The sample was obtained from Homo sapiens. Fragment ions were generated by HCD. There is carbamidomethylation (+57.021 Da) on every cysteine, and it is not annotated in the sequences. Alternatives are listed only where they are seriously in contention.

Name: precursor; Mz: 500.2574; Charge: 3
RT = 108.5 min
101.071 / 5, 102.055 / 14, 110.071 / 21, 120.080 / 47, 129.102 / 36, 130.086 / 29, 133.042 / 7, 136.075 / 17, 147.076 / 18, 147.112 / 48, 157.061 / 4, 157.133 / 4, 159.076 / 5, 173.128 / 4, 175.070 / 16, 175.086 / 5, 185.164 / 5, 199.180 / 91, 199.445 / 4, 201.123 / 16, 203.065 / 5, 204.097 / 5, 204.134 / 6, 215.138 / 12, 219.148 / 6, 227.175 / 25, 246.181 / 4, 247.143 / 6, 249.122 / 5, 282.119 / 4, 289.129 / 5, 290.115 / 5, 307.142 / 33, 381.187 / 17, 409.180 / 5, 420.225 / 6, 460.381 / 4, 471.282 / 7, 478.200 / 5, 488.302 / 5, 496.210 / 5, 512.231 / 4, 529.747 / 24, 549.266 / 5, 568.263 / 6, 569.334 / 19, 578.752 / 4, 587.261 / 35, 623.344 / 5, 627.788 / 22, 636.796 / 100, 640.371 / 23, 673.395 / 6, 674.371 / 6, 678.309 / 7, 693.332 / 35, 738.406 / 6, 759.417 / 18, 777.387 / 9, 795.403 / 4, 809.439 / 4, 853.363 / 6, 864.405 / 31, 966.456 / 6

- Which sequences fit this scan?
  #1 IIVDGHSVEELCK (0.99)

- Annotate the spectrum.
  636.796: y11++
199.180: a2
147.112: y1
129.102: y1-H2O
587.261: y10++
693.332: y12++
307.142: y2
864.405: y7
130.086: y1-NH3
227.175: b2
529.747: y9++
627.788: y11-H2O++
110.071: H immonium
381.187: int(GHSV)
102.055: E immonium
777.387: y6
133.042: C(cam) immonium
678.309: y5
420.225: y3
289.129: y2-H2O
549.266: y4
409.180: int(VDGH)
290.115: y2-NH3
578.752: y10-NH3++
282.119: int(GHS)

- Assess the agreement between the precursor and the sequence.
  We calculate m/z 500.2572, so the error is +0.4 ppm.

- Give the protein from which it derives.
  Transketolase (TKT, P29401), residues 214 to 226.

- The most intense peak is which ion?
  m/z 636.796 is identified as y11++, representing the last 11 residues (VDGHSVEELCK), charge 2+.

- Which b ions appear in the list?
  b2.